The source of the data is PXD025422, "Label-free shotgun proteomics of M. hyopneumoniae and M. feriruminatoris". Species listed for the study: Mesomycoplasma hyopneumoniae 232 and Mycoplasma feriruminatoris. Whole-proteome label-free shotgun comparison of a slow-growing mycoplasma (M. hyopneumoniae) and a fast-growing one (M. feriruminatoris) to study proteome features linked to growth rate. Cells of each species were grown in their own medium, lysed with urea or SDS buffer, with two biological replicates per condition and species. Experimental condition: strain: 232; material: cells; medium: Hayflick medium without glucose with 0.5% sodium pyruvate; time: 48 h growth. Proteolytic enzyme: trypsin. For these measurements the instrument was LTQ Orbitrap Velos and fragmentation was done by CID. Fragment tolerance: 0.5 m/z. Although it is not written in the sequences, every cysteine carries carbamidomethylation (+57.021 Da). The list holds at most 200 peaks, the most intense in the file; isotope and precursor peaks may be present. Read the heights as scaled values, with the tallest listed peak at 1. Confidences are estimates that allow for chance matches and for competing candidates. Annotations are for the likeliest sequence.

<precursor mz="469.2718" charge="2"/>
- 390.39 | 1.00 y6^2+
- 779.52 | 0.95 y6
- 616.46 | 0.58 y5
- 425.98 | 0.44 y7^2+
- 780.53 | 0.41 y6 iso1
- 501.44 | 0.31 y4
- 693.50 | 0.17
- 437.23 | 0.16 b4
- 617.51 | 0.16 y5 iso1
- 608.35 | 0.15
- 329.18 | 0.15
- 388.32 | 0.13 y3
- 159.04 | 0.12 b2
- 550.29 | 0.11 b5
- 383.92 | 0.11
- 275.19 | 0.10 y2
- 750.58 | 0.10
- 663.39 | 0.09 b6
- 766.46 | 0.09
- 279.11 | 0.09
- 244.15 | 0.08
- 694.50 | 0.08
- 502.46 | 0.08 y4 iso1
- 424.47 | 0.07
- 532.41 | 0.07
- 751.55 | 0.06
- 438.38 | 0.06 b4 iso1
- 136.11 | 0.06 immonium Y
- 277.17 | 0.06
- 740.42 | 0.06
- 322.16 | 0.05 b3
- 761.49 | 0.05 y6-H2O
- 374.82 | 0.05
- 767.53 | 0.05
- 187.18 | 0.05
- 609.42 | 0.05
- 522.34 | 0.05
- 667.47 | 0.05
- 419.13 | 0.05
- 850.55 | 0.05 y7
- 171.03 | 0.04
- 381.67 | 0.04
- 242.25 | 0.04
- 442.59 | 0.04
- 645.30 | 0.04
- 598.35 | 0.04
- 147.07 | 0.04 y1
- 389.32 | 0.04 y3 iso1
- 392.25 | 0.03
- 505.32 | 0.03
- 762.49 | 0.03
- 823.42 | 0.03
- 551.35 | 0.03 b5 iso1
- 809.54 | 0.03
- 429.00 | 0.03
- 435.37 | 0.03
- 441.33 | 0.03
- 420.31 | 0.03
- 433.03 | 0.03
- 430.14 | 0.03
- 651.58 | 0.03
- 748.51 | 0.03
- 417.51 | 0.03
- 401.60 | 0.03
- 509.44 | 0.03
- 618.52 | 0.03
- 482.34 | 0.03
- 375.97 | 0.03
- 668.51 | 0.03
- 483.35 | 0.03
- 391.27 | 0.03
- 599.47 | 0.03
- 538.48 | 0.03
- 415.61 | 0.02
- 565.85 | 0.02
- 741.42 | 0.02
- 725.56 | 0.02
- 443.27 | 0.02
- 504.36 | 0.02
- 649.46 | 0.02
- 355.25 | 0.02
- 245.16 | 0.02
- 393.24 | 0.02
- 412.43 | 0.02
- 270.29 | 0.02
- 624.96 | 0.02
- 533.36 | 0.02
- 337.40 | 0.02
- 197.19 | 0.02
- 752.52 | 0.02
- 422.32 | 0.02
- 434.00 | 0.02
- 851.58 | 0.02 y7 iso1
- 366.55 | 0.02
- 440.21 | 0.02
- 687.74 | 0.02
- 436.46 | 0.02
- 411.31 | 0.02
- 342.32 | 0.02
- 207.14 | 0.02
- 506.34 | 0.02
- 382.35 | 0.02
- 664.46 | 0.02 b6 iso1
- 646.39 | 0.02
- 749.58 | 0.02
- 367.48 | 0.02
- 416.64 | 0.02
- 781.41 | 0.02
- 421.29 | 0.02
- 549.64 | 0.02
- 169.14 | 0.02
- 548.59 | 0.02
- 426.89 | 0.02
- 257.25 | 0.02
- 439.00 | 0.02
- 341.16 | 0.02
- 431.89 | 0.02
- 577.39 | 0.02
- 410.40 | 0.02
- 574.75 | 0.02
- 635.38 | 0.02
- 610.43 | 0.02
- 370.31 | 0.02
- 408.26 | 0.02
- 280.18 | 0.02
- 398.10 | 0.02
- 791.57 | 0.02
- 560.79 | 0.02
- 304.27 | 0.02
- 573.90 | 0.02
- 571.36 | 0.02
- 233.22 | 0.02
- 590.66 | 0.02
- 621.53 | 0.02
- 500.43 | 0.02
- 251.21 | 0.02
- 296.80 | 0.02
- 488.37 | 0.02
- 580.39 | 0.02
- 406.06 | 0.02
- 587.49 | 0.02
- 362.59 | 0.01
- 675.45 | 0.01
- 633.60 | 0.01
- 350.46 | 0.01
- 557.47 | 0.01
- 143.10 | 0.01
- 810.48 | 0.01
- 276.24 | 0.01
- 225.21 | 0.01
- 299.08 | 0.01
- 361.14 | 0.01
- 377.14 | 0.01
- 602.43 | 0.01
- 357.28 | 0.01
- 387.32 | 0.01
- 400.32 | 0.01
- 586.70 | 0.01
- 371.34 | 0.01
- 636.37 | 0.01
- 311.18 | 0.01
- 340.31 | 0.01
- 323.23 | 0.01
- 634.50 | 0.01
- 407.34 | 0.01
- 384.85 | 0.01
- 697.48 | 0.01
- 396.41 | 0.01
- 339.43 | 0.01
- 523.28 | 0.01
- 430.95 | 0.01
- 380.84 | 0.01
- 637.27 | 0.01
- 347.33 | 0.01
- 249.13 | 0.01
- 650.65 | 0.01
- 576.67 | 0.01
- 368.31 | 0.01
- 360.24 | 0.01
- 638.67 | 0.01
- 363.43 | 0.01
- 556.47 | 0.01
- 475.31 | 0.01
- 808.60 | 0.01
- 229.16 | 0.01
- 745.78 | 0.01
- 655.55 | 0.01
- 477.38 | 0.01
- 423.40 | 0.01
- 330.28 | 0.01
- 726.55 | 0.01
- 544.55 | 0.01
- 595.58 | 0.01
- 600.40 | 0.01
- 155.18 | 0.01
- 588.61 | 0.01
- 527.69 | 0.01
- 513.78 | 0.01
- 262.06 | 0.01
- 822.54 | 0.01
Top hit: SAYDIIKK
Assignment confidence: 99%
Precursor neutral mass: 936.529 Da; Stretches of unproven order: none